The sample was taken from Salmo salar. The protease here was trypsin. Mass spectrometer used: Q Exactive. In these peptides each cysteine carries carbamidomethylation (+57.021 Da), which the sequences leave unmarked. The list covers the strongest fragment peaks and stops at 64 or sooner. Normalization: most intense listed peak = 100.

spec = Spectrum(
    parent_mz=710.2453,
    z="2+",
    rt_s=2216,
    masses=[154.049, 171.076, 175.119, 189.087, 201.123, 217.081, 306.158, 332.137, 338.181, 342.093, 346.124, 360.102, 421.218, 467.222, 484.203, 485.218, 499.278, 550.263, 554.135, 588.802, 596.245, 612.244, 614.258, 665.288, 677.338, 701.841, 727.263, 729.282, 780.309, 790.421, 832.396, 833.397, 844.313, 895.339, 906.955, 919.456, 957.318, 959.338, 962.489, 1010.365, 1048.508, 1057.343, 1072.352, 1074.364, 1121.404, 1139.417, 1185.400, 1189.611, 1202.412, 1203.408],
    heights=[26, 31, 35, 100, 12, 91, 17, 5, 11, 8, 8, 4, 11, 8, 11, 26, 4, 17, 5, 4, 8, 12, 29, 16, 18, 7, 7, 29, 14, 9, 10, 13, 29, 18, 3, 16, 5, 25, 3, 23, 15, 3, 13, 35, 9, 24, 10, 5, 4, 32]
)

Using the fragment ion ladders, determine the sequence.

Precursor at m/z 710.2453 and 2+, hence neutral mass 1418.476 Da.

From a start of water plus a proton (19.018), the y ions read from the C-terminal end:
y1 175.119: +156.101 = R
y3 485.218: +310.099 = a gap consistent with M(+15.99) + Y
y4 614.258: +129.040 = E
y5 729.282: +115.024 = D
y6 844.313: +115.031 = D
y7 959.338: +115.025 = D
y8 1074.364: +115.026 = D
y9 1203.408: +129.044 = E
The gap from the last y ion to the whole peptide (MH+) is 216.08, which corresponds to a gap consistent with D + T, or E + S

Starting from a proton (1.007), the b series reads from the N-terminus:
b2 217.081: +216.074 = a gap consistent with D + T, or E + S
b3 346.124: +129.043 = E

What the steps support is [216.074 Da]EDDDDE[310.099 Da]R; they leave the rest open.

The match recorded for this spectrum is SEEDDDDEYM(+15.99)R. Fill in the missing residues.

SE weighs 216.075, for the gap of 216.074.
YM(+15.99) weighs 310.099, for the gap of 310.099.
Calculated mass 1418.478 Da; observed 1418.476 Da.

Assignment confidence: 99%
Peak identities:
- y1, 175.119
- a2, 189.087
- b2, 217.081
- int EDD-18, 342.093
- b3, 346.124
- int EDD, 360.102
- y3-64, 421.218
- y3, 485.218
- y4-64, 550.263
- y4-18, 596.245
- y4, 614.258
- y5-64, 665.288
- y5, 729.282
- y6-64, 780.309
- y6, 844.313
- y7-64, 895.339
- y7, 959.338
- y8-64, 1010.365
- y8-17, 1057.343
- y8, 1074.364
- y9-64, 1139.417
- y9-18, 1185.400
- y9, 1203.408